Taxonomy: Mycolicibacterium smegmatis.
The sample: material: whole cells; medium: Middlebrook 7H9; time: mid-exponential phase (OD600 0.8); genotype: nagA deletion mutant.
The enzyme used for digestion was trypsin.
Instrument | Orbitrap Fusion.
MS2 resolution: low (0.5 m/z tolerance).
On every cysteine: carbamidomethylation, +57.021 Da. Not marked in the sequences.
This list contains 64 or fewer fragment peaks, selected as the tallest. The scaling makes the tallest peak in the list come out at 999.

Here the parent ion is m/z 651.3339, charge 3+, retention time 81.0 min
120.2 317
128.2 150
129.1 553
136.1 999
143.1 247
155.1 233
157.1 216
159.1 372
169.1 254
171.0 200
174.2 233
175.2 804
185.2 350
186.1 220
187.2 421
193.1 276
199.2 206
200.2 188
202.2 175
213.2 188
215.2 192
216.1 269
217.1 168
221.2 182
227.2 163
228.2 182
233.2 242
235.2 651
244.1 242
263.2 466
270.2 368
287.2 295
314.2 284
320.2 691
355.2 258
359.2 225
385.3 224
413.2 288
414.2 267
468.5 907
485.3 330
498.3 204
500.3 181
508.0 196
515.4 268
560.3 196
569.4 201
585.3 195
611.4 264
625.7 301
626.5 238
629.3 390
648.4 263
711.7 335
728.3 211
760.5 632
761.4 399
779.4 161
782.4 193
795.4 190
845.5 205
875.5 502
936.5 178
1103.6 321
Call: TNAIGTATINEAFYAAAPR (99%)
Elemental formula: C86H134N24O28 | Theoretical neutral mass: 1950.9799 Da | Precursor error: -0.0 ppm | Explained intensity: 25% | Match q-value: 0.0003 | Species: Mycolicibacterium smegmatis | Measured neutral mass: 1950.980 Da
Ions assigned:
175.2: y1
414.2: y4
485.3: y5
648.4: y6
795.4: y7
498.3: y9^2+
216.1: b2
287.2: b3
629.3: b7
270.2: b3-17
611.4: b7-18
120.2: imm(F)
136.1: imm(Y)